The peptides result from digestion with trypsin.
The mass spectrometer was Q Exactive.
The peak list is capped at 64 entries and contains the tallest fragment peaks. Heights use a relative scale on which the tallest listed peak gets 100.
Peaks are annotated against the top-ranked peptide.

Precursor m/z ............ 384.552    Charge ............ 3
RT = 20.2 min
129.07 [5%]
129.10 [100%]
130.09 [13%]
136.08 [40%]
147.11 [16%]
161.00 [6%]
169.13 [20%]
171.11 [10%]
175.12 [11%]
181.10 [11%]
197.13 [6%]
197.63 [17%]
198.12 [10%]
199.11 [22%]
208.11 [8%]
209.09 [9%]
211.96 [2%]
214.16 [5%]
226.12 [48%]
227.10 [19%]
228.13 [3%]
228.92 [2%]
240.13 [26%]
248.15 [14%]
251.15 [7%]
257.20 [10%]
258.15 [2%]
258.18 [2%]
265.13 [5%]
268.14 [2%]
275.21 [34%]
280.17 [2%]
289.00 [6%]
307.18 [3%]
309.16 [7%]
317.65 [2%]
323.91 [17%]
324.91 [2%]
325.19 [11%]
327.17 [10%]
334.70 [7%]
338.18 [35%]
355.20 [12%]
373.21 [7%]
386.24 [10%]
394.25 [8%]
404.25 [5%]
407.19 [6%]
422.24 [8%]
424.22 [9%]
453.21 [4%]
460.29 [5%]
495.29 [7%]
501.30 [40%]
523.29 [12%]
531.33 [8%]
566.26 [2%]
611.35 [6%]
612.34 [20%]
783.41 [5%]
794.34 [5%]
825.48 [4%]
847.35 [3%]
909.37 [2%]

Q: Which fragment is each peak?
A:
129.10 y1-H2O
501.30 y4
275.21 y2
199.11 b2
612.34 y5-NH3
147.11 y1
130.09 y1-NH3
523.29 b5
355.20 internal PEK
325.19 internal QPV
181.10 b2-H2O
257.20 y2-H2O
327.17 b3
171.11 a2
386.24 y3-H2O
424.22 b4
422.24 internal PQPV
309.16 b3-H2O
495.29 a5
251.15 y4++
407.19 b4-NH3
611.35 y5-H2O
404.25 y3
825.48 y7
258.18 y2-NH3

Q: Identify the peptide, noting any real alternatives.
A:
1. TPQPVQPEKK 98%

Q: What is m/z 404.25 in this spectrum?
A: The peak at m/z 404.25 is assigned to y3, which represents the last 3 residues (EKK), charge 1+.

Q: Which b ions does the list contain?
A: b2, b3, b4 and b5.

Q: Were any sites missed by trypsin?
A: Yes, 1; the enzyme did not cut after K9.